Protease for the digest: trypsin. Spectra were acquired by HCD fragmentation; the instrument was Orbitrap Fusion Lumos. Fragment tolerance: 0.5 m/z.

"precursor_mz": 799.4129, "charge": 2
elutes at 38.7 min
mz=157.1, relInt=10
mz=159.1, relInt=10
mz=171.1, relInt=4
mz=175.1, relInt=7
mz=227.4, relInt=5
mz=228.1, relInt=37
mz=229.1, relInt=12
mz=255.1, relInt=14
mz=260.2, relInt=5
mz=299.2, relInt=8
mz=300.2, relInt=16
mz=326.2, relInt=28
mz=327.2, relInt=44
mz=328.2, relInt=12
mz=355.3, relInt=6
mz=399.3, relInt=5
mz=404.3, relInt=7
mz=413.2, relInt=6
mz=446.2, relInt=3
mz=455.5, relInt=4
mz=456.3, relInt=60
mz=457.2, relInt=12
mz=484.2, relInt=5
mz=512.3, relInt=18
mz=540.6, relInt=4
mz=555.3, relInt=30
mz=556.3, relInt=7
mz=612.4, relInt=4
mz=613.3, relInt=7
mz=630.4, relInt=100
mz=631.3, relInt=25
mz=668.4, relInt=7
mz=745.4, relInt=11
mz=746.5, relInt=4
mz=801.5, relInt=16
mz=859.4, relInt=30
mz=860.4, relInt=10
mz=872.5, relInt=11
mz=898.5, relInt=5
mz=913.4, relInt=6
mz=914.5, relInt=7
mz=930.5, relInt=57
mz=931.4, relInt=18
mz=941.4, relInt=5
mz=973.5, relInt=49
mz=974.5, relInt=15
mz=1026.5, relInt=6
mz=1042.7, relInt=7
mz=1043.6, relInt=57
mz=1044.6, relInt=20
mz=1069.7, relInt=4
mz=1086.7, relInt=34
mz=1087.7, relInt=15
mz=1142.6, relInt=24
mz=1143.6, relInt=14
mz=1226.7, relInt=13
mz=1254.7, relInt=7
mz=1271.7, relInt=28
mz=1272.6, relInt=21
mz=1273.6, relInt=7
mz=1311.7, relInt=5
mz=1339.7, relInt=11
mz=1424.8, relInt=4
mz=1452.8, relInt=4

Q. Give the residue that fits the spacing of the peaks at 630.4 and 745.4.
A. The residue mass of aspartate (D) is 115.0, which matches the gap of 115.0.

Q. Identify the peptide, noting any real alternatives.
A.
* (carb)-IAVEVIANDPETQR - 90%

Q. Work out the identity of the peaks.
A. 175.1: y1 +R, 404.3: y3 +TQ, 630.4: y5 +PE, 745.4: y6 +D, 859.4: y7 +N, 930.5: y8 +A, 1043.6: y9 +I, 1142.6: y10 +V, 1271.7: y11 +E, 157.1: b1 +(carb)-I, 228.1: b2 +A, 327.2: b3 +V, 456.3: b4 +E, 555.3: b5 +V, 668.4: b6 +I, 612.4: y5-H2O, 613.3: y5-NH3, 913.4: y8-NH3, 1026.5: y9-NH3, 1254.7: y11-NH3, 1424.8: y13-NH3, 299.2: a3, 457.2: b4 13C, 556.3: b5 13C, 631.3: y5 13C, 746.5: y6 13C, 860.4: y7 13C, 931.4: y8 13C, 1044.6: y9 13C, 1143.6: y10 13C, 1272.6: y11 13C